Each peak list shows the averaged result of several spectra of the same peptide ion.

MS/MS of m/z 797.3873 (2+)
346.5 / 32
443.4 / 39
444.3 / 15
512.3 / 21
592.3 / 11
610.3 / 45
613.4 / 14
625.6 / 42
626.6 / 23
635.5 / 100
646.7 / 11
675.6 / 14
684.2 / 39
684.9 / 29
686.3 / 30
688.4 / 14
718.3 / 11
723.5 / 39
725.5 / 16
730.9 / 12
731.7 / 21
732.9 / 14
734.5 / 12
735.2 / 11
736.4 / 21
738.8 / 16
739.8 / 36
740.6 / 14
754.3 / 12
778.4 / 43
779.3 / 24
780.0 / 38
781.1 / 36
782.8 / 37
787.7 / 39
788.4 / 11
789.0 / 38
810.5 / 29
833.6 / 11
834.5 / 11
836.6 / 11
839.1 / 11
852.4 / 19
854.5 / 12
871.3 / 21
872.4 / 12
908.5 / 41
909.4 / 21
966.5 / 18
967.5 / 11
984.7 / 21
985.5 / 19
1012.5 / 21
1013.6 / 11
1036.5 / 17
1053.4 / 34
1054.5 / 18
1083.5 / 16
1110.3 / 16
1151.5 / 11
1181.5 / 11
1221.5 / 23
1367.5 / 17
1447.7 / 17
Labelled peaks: 346.5 is y(3)+, 443.4 is y(4)+, 444.3 is y(4)+ 13C, 592.3 is y(5)-H2O+, 610.3 is y(5)+, 625.6 is y(6)-H3PO4+, 626.6 is y(6)-H3PO4+ 13C, 635.5 is y(12)-H3PO4++, 686.3 is b(6)+, 723.5 is y(6)+, 725.5 is b(7)-H2O+, 788.4 is prec-H2O++, 810.5 is y(8)-H3PO4+, 834.5 is y(7)-NH3+, 854.5 is b(8)-NH3+, 908.5 is y(8)+, 909.4 is y(8)+ 13C, 984.7 is b(9)+, 1447.7 is b(13)+
Assignment: LIGEAW[Oxidation]GQLS[Phospho]PAQK (confidence 99%)
PTMs: oxidation on W6 and phosphorylation on S10; Molecular formula: C68H109N18O24P; Theoretical neutral mass: 1592.7600 Da; Bonds covered: 6 of 13; Order not shown by the fragments: L1-W6, G7-Q8, A12-Q13

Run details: Source organism: Plasmodium falciparum. Fragmentation was done with CID. Fragment masses are of low resolution, good to about 0.5 m/z.